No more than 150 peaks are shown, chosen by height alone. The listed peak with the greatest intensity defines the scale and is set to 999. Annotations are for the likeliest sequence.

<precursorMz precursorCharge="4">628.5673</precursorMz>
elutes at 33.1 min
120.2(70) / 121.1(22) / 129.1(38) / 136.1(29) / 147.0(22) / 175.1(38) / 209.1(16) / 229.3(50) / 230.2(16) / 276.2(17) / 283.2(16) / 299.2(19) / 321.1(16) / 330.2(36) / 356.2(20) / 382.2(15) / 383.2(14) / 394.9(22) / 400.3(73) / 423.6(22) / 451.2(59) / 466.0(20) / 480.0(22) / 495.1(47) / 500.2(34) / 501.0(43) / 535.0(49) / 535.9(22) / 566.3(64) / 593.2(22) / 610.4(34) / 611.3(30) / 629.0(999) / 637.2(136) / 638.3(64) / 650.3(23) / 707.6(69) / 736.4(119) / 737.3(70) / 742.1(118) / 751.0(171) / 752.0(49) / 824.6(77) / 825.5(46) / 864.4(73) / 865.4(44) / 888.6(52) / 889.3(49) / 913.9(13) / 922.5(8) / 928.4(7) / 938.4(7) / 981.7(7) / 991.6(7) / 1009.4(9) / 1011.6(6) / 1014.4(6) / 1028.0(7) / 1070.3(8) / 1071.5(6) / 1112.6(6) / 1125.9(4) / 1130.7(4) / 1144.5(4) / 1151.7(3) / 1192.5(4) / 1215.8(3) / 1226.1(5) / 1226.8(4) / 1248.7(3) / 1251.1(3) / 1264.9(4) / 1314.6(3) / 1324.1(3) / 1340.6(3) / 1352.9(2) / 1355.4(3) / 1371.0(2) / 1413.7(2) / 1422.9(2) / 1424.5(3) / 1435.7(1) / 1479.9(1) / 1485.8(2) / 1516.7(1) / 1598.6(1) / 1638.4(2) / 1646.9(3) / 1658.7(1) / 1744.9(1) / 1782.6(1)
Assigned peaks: Imm-F (120.2), Imm-Y (136.1), y1 (175.1), y2-NH3 (321.1), b10^3+ (400.3), y3 (451.2), b4 (500.2), b13^3+ (501.0), y4 (566.3), b5-H2O (610.4), y5 (637.2), y5 isotope (638.3), b11^2+ (650.3), b12^2+ (707.6), y6 (736.4), y6 isotope (737.3), b13-H2O^2+ or y19-H2O^3+ (742.1), b13^2+ (751.0), b14^2+ (824.6), y7 (864.4), y7 isotope (865.4), b15^2+ (888.6), b16^2+ (938.4), y8 (1011.6), y19-H2O^2+ (1112.6), b12 (1413.7), y14 (1658.7)
Possible sequences:
1) IRDDKKPEESTNSFQVADLYR (very strong)
Theoretical neutral mass: 2510.2401 Da | Mass error: -0.0 ppm | Matched intensity: 45% | Cleavages seen: 12 of 20 | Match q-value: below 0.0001

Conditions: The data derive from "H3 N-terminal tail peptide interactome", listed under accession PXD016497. Taxon: Xenopus laevis. The study asks why the histone variant H3.3, and in particular its serine 31, is required for Xenopus gastrulation. Biotinylated H3.3 N-terminal tail peptides (wild type, S31A, phospho-mimic S31D) were used as baits in pull-downs from interphase or mitotic Xenopus egg extracts to identify proteins attracted or repelled by the S31 change. Sample conditions: material: egg extract; extract: biotinylated H3.3 N-terminal tail peptide pull-down, streptavidin beads. Digestion enzyme: trypsin. Setup: Orbitrap Fusion, HCD. Low-resolution MS/MS; allow 0.5 m/z on fragment masses.